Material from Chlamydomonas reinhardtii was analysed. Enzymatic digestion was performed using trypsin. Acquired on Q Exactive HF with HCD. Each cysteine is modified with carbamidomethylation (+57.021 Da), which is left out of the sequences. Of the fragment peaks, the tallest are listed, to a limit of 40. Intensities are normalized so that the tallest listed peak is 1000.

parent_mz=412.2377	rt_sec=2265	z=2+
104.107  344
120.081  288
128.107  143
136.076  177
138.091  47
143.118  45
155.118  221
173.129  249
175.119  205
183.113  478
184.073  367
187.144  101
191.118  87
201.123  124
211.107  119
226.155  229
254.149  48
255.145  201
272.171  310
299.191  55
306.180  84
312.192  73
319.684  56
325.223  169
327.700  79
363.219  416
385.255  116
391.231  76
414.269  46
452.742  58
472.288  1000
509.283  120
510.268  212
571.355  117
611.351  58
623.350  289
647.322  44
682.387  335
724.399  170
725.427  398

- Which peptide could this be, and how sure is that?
  #1 VTLSTFR, 98%

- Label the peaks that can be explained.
  120.081 immonium F
173.129 a2
175.119 y1
183.113 b2-H2O
201.123 b2
510.268 y4
623.350 y5
724.399 y6